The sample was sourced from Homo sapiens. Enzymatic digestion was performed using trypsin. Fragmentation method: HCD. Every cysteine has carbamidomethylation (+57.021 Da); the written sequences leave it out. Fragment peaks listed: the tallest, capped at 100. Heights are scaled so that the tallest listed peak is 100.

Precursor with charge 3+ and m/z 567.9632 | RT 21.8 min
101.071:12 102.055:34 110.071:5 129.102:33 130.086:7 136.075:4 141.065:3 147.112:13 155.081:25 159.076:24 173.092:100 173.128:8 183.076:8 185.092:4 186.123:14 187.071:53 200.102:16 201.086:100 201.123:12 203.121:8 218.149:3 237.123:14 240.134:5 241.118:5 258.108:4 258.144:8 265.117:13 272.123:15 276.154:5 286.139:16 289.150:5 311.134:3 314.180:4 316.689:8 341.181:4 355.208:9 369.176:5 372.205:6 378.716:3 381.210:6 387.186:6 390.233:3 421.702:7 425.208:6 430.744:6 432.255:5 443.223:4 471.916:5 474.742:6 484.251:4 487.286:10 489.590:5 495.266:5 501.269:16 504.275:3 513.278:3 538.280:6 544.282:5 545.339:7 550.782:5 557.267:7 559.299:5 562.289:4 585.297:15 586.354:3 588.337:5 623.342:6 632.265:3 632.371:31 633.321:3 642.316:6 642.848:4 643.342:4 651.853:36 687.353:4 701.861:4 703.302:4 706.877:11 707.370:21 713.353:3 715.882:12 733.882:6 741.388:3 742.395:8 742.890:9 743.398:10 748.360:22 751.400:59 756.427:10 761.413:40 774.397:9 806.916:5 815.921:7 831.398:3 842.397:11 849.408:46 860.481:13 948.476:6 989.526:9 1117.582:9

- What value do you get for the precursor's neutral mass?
  1700.868 Da. Working: subtract the proton mass 1.00728 from the m/z, then multiply by 3.

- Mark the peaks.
  201.086 (b2) | 173.092 (a2) | 751.400 (y13 2+) | 761.413 (y6) | 651.853 (y11 2+) | 102.055 (Imm-E) | 129.102 (y1-H2O) | 632.371 (y5) | 707.370 (y12-NH3 2+) | 501.269 (y13 3+) | 200.102 (AQ internal) | 585.297 (b6) | 272.123 (b3) | 186.123 (GK internal) | 860.481 (y7) | 147.112 (y1) | 201.123 (SL internal) | 715.882 (y12 2+) | 101.071 (Imm-Q) | 706.877 (y12-H2O 2+) | 842.397 (b8) | 743.398 (y6-H2O) | 1117.582 (y9) | 989.526 (y8) | 742.890 (y13-NH3 2+) | 316.689 (y5 2+) | 258.144 (y2-H2O) | 173.128 (SL-CO internal) | 183.076 (b2-H2O) | 742.395 (y13-H2O 2+) | 545.339 (y4) | 130.086 (y1-NH3) | 421.702 (b8 2+) | 815.921 (y14 2+) | 430.744 (y7 2+) | 381.210 (y6 2+) | 372.205 (y6-H2O 2+) | 623.342 (y10 2+) | 432.255 (y3) | 550.782 (y9-NH3 2+) | 806.916 (y14-H2O 2+) | 495.266 (y8 2+) | 544.282 (y14 3+) | 559.299 (y9 2+) | 276.154 (y2) | 314.180 (QGK internal) | 443.223 (GKQE internal) | 642.848 (y11-H2O 2+) | 258.108 (QE internal) | 562.289 (precursor-NH3 3+) | 643.342 (y11-NH3 2+) | 713.353 (b7)

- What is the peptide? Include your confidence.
  AEAQGKQEVESLREK
Assignment confidence: 99%